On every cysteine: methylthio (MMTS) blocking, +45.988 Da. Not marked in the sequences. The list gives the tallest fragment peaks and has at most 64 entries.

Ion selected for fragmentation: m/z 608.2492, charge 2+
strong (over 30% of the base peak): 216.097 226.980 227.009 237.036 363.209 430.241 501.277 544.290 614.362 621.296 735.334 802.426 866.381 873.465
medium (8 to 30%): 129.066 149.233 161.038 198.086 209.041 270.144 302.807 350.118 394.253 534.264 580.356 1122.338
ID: SCIMNSGASGSR (good, 90%)
Modified residues: only the fixed ones
Chemical formula: C44H78N16O18S3
Monoisotopic mass: 1214.4842 Da
Mass error: -0.3 ppm
Cleavages seen: 5 of 11
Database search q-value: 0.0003
Source protein: Disintegrin and metalloproteinase domain-containing protein 9 (ADAM9, Q13443)
Taxon: Homo sapiens
Observed mass: 1214.484 Da
Stretches of unproven order: S1-C2, G7-R12
Explained peaks:
internal SGA-H2O: 198.09
a2: 209.04
internal SGA: 216.10
b2: 237.04
b3: 350.12
y6: 534.26
y7: 621.30
y8: 735.33
y9: 866.38

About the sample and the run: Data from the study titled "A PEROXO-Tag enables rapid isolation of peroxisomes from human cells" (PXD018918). The sample derives from Homo sapiens. Experimental condition: strain: HEK293T; material: whole-cell lysate; extract: none (whole-cell digest); pool: Control-PEROXO and HA-PEROXO cells combined, high pH fractionated. The sample was digested using trypsin. Acquisition was done on Q Exactive HF-X.